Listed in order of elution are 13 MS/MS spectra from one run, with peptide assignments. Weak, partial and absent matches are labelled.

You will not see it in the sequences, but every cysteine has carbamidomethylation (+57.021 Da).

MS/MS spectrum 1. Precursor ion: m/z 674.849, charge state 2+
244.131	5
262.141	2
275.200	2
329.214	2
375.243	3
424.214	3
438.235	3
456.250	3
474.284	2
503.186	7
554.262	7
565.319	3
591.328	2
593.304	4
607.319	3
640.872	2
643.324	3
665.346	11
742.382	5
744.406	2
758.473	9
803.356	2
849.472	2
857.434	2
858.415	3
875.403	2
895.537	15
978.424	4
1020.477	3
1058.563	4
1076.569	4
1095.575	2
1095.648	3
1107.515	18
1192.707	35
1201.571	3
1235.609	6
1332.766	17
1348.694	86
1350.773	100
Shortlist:
- LKSYDHMLVDK (prob. 90%)
Calculated mass: 1347.6857 Da
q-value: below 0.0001
Fragment matches:
262.14 y(2)
474.28 y(4)
742.38 y(6)
857.43 y(7)
1020.48 y(8)
1107.52 y(9)
554.26 y(9)^2
1235.61 y(10)
329.21 b(3)
607.32 b(5)
875.40 b(7)
244.13 y(2)-18
1348.69 precursor

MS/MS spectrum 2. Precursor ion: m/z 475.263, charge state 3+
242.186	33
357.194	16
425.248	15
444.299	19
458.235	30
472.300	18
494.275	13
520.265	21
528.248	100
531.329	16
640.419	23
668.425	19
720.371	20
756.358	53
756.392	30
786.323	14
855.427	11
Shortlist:
- KMLVPVVEESHR (prob. 90%)
Calculated mass: 1422.7653 Da
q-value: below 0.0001
Fragment matches:
528.25 y(4)
756.36 y(6)
855.43 y(7)
472.30 b(4)
668.43 b(6)
444.30 a(4)
640.42 a(6)

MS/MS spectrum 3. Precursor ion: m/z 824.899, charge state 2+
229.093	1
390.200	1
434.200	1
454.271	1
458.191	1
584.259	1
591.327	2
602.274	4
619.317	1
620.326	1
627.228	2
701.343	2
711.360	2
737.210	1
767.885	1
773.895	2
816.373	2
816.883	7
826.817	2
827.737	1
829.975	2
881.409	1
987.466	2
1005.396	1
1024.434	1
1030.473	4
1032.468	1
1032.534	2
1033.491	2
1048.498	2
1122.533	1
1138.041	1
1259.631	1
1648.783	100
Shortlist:
- NNYKVDVDVPDDAGK (prob. 90%)
Calculated mass: 1647.7740 Da
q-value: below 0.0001
Fragment matches:
390.20 y(4)
602.27 y(6)
701.34 y(7)
816.37 y(8)
1030.47 y(10)
767.89 y(14)^2
229.09 b(2)
619.32 b(5)
584.26 y(6)-18
620.33 y(12)-18^2
591.33 a(5)
1648.78 precursor

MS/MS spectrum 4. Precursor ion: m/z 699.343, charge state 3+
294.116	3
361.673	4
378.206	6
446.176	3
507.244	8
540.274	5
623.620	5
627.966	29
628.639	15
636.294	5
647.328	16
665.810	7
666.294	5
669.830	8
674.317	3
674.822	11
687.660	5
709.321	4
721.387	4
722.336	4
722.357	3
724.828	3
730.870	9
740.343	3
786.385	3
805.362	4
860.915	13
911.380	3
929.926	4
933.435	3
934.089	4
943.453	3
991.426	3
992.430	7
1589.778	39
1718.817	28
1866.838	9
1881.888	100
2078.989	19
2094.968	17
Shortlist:
- TIYEELSNKENQEEITR (prob. 90%)
Calculated mass: 2095.0069 Da
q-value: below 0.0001
Fragment matches:
647.33 y(5)
674.32 y(11)^2
730.87 y(12)^2
1589.78 y(13)
1718.82 y(14)
1881.89 y(15)
627.97 y(15)^3
378.21 b(3)
507.24 b(4)
636.29 b(5)
665.81 y(11)-17^2
722.36 y(12)-17^2
786.39 y(13)-18^2
933.44 b(8)-17

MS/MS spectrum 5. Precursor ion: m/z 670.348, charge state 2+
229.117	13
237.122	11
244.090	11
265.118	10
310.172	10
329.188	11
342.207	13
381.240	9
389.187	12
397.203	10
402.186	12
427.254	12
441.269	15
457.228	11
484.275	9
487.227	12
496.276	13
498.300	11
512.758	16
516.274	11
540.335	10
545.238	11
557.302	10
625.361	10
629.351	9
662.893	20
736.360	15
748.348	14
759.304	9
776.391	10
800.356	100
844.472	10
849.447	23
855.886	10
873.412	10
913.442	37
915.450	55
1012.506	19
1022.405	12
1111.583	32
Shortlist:
- EVVVIGYGTQM[Oxidation]K (prob. 90%)
Calculated mass: 1338.6853 Da
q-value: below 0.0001
Fragment matches:
800.36 y(7)
913.44 y(8)
457.23 y(8)^2
1012.51 y(9)
1111.58 y(10)
229.12 b(2)
427.25 b(4)
540.34 b(5)
516.27 y(5)-64
736.36 y(7)-64
849.45 y(8)-64
310.17 b(3)-18

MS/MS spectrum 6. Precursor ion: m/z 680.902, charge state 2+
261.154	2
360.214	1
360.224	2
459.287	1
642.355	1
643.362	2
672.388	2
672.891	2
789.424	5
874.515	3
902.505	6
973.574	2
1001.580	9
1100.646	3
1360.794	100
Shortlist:
- RVLSGEFIVVNK (prob. 90%)
Calculated mass: 1359.7874 Da
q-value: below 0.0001
Fragment matches:
261.15 y(2)
360.22 y(3)
459.29 y(4)
642.36 b(6)
789.42 b(7)
902.51 b(8)
1001.58 b(9)
1100.65 b(10)
874.52 a(8)
973.57 a(9)
672.39 precursor-17^2
1360.79 precursor
672.89 precursor-17^2 iso1

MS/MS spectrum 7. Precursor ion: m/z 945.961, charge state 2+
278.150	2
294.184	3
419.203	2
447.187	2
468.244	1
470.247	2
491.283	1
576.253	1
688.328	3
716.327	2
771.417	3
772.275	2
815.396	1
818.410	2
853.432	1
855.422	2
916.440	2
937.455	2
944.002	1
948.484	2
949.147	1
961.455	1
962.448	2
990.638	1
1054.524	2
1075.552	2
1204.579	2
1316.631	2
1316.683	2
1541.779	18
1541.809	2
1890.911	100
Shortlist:
- ADYPQLELEVDEDKAR (prob. 90%)
Calculated mass: 1889.9007 Da
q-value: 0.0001
Fragment matches:
961.46 y(8)
1541.78 y(13)
447.19 b(4)
688.33 b(6)
716.33 y(6)-17
815.40 y(7)-17
1890.91 precursor

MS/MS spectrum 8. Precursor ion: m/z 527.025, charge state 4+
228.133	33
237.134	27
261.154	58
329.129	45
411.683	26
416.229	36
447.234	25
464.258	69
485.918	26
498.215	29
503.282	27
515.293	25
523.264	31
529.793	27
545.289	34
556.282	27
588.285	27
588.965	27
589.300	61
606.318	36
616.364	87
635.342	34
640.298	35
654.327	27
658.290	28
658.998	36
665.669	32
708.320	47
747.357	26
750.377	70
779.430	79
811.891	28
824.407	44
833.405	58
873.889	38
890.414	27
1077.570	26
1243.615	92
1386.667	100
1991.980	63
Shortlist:
- INIVHIGDSHIQGDLMTNK (prob. 90%)
Calculated mass: 2104.0735 Da
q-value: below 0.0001
Fragment matches:
261.15 y(2)
606.32 y(5)
1243.62 y(11)
708.32 y(13)^2
833.41 y(15)^2
588.97 y(16)^3
1991.98 y(18)
228.13 b(2)
750.38 b(14)^2
589.30 y(5)-17
824.41 y(15)-18^2
464.26 internal-NIVH

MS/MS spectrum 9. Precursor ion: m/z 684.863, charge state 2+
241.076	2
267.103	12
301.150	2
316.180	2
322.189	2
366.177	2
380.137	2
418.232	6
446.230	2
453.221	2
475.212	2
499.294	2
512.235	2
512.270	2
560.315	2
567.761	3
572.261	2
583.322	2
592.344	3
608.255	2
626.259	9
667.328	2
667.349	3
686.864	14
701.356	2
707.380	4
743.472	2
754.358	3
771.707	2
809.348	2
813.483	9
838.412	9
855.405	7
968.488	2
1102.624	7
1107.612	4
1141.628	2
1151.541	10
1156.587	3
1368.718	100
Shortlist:
- HEMLDIVIVDGK (prob. 85%)
Calculated mass: 1367.7119 Da
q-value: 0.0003
Fragment matches:
418.23 y(4)
743.47 y(7)
1102.62 y(10)
626.26 b(5)
838.41 b(7)
301.15 y(3)-18
380.14 b(3)-18
608.26 b(5)-18
1368.72 precursor

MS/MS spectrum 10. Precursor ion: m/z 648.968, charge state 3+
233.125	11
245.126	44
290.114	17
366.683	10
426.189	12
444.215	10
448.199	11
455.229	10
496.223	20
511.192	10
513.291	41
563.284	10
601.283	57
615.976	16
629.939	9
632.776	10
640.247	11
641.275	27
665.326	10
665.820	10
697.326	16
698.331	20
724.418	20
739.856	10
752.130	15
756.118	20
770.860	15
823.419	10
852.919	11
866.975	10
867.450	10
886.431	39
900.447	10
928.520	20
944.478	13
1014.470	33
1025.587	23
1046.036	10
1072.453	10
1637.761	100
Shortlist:
- GSYPFICSFPGHVAM[Oxidation]MK (prob. 45%)
- GSYPFICSFPGHVAMM[Oxidation]K (prob. 45%)
The doubt is over which residue is modified.
Fragment matches for the first candidate:
496.22 y(4)
366.68 y(6)^2
886.43 y(8)
697.33 y(12)^2
770.86 y(13)^2
1637.76 y(14)
665.33 b(6)
290.11 b(3)-18

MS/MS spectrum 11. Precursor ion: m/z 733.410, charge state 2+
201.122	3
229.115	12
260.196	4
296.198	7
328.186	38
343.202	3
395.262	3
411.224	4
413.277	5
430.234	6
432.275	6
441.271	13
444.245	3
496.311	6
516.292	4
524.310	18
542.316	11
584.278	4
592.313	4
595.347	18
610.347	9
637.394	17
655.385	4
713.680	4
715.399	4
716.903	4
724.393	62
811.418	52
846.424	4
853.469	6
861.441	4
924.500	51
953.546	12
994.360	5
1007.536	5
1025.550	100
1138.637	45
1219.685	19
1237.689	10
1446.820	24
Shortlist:
- LDVLTLSEYATLK (prob. 99%)
Calculated mass: 1464.8076 Da
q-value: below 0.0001
Fragment matches:
260.20 y(2)
432.28 y(4)
595.35 y(5)
724.39 y(6)
811.42 y(7)
924.50 y(8)
1025.55 y(9)
1138.64 y(10)
1237.69 y(11)
229.12 b(2)
328.19 b(3)
441.27 b(4)
542.32 b(5)
1007.54 y(9)-18
1219.69 y(11)-18
610.35 y(11)-18^2
524.31 b(5)-18
637.39 b(6)-18
853.47 b(8)-18
201.12 a(2)
413.28 a(4)

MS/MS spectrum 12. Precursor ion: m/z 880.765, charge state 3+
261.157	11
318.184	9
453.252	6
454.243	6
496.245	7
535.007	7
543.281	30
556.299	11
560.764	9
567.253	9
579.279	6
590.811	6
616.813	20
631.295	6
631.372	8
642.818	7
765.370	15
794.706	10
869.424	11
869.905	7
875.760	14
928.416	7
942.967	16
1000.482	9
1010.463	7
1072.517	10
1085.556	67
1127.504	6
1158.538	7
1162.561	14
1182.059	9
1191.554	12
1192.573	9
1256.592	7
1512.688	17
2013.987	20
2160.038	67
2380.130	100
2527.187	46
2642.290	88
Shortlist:
- LFGYFENFKDFFPNENNELKK (prob. 90%)
Calculated mass: 2639.2696 Da
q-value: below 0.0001
Fragment matches:
631.37 y(5)
1085.56 y(9)
543.28 y(9)^2
616.81 y(10)^2
2160.04 y(17)
2380.13 y(19)
2527.19 y(20)
261.16 b(2)
318.18 b(3)
631.30 b(10)^2
1182.06 y(19)-17^2

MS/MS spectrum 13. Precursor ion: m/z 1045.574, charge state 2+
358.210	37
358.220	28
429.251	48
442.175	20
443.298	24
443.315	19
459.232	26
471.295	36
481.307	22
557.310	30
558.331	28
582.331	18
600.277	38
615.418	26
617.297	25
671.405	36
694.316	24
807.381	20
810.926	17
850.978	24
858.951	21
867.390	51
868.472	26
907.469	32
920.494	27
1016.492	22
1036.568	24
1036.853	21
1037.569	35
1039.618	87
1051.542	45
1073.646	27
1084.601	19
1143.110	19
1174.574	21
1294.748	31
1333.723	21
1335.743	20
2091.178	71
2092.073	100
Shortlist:
- IMLLAQSYMPAQELQILK (prob. 45%)
- IMLLAQSYMPAQEIQILK (prob. 45%)
Leucine and isoleucine cannot be told apart here.
Fragment matches for the first candidate:
1039.62 y(9)
1333.72 y(11)
358.22 b(3)
471.30 b(4)
920.49 b(8)
1051.54 b(9)
1036.57 precursor-18^2
429.25 internal-MLLA

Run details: Species: Flavobacterium johnsoniae. The study asks what the TamA-like lipoprotein TamL does in the Bacteroidota Flavobacterium johnsoniae, using an IPTG-controlled TamL depletion strain. Cells were grown with IPTG (TamL expressed) or without it (TamL depleted), and outer membrane fractions and outer membrane vesicles were compared by label-free proteomics, with lipidomics and pull-downs as further analyses. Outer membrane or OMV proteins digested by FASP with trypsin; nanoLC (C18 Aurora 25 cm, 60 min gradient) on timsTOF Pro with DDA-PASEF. Recorded for this sample: medium: CYE medium. Proteins were proteolysed with trypsin. The measurements were made on timsTOF Pro.